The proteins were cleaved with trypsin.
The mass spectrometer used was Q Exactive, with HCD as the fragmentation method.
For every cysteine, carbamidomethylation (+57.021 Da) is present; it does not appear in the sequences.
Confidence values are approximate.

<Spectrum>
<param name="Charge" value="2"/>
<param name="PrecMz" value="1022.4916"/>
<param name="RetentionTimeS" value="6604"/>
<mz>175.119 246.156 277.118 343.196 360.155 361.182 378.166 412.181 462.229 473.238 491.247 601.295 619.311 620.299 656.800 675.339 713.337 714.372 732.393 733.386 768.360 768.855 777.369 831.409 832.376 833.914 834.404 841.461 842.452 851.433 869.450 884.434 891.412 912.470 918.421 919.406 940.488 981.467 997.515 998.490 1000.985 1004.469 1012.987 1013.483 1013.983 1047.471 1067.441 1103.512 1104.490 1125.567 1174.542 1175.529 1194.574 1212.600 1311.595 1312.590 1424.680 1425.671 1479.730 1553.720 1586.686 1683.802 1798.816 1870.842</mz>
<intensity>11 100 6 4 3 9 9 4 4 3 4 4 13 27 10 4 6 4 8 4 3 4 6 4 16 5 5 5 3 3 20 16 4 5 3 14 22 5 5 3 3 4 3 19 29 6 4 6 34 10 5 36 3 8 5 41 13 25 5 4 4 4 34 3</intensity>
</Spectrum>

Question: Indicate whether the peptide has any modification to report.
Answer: Yep: deamidation on N17.

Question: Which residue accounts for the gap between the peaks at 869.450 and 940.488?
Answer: Gap: 71.038 | Match: alanine (A) | Residue mass: 71.037

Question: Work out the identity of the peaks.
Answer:
y1 175.119
y2 246.156
b2 277.118
internal TLQ 343.196
b3-H2O 360.155
y3 361.182
b3 378.166
y4 462.229
b4-H2O 473.238
b4 491.247
b5-H2O 601.295
b5 619.311
y6 620.299
y13++ 656.800
y14++ 713.337
b6 732.393
y15-H2O++ 768.360
y15-NH3++ 768.855
y15++ 777.369
y8 832.376
y16++ 833.914
a7 841.461
b7-H2O 851.433
b7 869.450
y17++ 884.434
y9 919.406
b8 940.488
b9 997.515
prec-H2O++ 1013.483
prec-NH3++ 1013.983
y10 1047.471
y11 1104.490
b10 1125.567
y12 1175.529
b11 1212.600
y13 1312.590
b13 1424.680
y14 1425.671
y15 1553.720
b16 1683.802
b17 1798.816

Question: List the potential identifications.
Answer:
#1 FETLQLHAGQSPDSATN[+0.9840]AR	very strong